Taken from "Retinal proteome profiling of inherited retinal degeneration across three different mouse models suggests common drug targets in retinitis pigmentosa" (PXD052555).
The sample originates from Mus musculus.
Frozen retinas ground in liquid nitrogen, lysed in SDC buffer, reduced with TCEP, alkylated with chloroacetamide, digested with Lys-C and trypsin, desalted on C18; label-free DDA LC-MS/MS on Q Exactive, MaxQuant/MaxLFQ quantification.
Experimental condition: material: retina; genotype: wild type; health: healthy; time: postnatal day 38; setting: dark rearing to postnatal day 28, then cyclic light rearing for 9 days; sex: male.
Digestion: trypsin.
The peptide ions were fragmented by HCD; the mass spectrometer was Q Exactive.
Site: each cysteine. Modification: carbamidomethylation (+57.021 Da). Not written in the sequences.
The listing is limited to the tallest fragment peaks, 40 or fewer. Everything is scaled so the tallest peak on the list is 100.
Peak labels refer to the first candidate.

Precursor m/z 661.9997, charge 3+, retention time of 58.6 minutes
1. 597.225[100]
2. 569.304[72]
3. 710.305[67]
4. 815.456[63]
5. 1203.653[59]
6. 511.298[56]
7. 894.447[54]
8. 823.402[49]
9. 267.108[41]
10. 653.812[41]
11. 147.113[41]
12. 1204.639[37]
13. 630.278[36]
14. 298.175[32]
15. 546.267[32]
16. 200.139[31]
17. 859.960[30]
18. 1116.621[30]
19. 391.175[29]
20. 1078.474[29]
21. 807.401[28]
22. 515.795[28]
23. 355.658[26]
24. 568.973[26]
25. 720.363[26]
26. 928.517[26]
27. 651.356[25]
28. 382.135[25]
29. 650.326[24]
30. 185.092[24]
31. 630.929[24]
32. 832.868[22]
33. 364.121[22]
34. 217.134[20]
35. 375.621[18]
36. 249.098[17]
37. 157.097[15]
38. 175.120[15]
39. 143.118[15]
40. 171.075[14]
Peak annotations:
  147.11 y1
  546.27 y5
  815.46 y7
  1116.62 y10
  1203.65 y11
  267.11 b2
  382.14 b3
  597.23 b5
  710.31 b6
  355.66 b6^2
  391.18 b7^2
  249.10 b2-18
  364.12 b3-18
Putative IDs: {"HEDTNLASSTILRPGMNK": "65%", "HEDTNLASSTLLREGANR": "30%"}
Another sequence also explains some of the peaks.